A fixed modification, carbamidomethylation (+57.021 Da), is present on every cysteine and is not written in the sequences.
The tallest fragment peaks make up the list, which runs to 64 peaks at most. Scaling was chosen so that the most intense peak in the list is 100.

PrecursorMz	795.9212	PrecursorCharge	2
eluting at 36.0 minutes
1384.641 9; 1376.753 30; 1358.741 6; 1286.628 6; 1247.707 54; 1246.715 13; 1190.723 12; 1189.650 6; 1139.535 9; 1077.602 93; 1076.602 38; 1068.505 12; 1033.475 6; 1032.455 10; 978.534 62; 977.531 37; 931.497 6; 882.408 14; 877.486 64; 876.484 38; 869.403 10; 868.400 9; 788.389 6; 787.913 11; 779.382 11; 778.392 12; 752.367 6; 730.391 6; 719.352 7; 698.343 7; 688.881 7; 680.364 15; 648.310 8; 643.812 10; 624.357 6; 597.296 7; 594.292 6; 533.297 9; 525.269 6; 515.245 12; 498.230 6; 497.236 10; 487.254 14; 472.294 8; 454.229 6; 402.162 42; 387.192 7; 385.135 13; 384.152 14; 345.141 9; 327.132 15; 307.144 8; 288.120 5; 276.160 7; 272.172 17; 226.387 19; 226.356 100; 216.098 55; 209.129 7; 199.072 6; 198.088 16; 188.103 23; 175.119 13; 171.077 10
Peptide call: NTEGIVTPVFKEEK, 99%
Mods: none; Chemical formula: C71H115N17O24; Error: -1.4 ppm; Taxon: Homo sapiens; Observed mass: 1589.828 Da; Residues whose order the peaks leave open: N1-T2, P8-V9, K11-E12, E13-K14
Annotation: a2 (188.103) | b2-H2O (198.088) | b2-NH3 (199.072) | b2 (216.098) | y2 (276.160) | int TEG (288.120) | b3-H2O (327.132) | b3 (345.141) | b4-H2O (384.152) | b4-NH3 (385.135) | y3-H2O (387.192) | b4 (402.162) | int PVFK (472.294) | a5 (487.254) | b5-H2O (497.236) | b5 (515.245) | y4 (533.297) | b6-NH3 (597.296) | y5 (680.364) | b7-NH3 (698.343) | y13-NH3(2+) (730.391) | y7 (876.484) | y8 (977.531) | y9 (1076.602) | y11 (1246.715) | y12-NH3 (1358.741)

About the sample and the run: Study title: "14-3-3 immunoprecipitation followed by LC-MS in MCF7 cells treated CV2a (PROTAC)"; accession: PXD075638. Sample from Homo sapiens. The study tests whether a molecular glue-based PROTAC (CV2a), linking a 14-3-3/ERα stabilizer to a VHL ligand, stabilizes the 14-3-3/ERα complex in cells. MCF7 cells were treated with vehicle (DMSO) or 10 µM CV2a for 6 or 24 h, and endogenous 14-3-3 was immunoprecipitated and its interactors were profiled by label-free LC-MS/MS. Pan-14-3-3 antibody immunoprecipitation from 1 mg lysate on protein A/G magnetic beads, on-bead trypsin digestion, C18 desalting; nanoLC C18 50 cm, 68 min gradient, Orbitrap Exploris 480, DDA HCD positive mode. The peptides come from proteins digested with trypsin. Instrument = Orbitrap Exploris 480; fragmentation = HCD.